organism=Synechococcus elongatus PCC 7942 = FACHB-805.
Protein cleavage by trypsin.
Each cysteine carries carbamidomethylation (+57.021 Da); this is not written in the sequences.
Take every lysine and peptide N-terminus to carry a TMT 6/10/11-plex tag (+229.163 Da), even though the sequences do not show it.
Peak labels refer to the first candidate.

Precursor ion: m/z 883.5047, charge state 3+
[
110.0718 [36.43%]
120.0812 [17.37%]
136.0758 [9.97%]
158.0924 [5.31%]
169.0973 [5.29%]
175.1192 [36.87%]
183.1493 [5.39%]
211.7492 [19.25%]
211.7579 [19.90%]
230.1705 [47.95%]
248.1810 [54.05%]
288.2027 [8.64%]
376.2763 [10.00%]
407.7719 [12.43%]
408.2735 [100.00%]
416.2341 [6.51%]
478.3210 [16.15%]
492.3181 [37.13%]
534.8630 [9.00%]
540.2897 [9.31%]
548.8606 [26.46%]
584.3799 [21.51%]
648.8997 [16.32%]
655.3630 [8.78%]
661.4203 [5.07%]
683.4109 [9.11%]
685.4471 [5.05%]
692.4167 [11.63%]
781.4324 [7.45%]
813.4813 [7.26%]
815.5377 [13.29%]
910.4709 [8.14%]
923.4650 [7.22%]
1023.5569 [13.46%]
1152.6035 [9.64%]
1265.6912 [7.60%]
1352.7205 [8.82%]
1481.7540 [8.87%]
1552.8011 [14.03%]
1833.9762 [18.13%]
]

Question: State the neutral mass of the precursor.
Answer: M = (m/z − 1.00728) × 3 = 2647.492 Da.

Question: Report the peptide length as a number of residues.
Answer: 19 residues long.

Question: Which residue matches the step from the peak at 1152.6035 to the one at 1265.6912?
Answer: Spacing 113.0877 -> leucine or isoleucine (L/I), residue mass 113.0841.

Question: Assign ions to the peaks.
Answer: 175.1192 [y1]; 540.2897 [y4]; 781.4324 [y6]; 910.4709 [y7]; 1023.5569 [y8]; 1152.6035 [y9]; 1265.6912 [y10]; 1352.7205 [y11]; 1481.7540 [y12]; 1552.8011 [y13]; 1833.9762 [y16]; 815.5377 [b3]; 408.2735 [b3++]; 492.3181 [b5++]; 548.8606 [b6++]; 584.3799 [b7++]; 648.8997 [b8++]; 692.4167 [b9++]; 813.4813 [b11++]; 158.0924 [y1-NH3]; 683.4109 [b9-H2O++]; 169.0973 [int(PA)]; 110.0718 [immonium H]; 230.1705 [tag ion]

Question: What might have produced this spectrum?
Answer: KLDPAIAESLELEQIHLDR
How sure: very strong, 99%

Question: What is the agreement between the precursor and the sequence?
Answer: Taking 883.5056 as the calculated m/z, the error equals -1.1 ppm.

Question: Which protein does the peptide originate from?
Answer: Transaldolase (tal, Q5N127, Synechococcus sp.), residues 266 to 284 (not unique: other genes encoding it, 1).

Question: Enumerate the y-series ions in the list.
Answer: y1, y4, y6, y7, y8, y9, y10, y11, y12, y13 and y16.